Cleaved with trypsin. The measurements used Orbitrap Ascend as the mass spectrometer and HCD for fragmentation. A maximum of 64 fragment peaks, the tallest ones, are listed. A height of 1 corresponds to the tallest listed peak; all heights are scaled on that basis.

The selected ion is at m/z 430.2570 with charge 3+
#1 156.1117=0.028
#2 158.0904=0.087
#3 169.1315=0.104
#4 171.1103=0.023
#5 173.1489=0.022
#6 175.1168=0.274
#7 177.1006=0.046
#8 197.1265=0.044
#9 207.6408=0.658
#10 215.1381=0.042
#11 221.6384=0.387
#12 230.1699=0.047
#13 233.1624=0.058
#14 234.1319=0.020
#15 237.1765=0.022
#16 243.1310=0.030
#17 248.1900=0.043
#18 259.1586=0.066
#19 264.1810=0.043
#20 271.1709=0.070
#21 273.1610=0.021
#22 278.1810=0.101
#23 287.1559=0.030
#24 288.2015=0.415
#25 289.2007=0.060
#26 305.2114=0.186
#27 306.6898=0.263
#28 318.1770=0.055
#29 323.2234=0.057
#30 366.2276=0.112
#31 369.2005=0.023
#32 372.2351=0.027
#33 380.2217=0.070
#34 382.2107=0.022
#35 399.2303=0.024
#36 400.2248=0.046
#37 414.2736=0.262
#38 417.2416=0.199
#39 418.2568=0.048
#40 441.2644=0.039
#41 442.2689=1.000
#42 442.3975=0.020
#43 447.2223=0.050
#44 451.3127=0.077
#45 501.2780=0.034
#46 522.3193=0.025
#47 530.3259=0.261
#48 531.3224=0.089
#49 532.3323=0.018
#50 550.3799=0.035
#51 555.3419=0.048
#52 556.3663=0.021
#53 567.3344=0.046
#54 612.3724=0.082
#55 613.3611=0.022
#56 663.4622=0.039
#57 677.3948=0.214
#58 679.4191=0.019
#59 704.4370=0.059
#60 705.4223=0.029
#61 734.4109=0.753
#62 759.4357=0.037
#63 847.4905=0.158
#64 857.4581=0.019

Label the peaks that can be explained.
y1 175.1168; y2 288.2015; y3 417.2416; y4 530.3259; y5 677.3948; y6 734.4109; y7 847.4905; b1 442.2689; b1(2+) 221.6384; b2 555.3419; b2(2+) 278.1810; b3 612.3724; b3(2+) 306.6898; b4 759.4357; b4(2+) 380.2217; b6(2+) 501.2780; y1-NH3 158.0904; y2-NH3 271.1709; y3-H2O 399.2303; a1 414.2736; int LG 171.1103; int IE-CO 215.1381; int IE 243.1310; int LGF 318.1770; int GFIE 447.2223; tag ion 305.2114

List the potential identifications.
(tmtpro)-HLGFIEIR
Conf.: 99%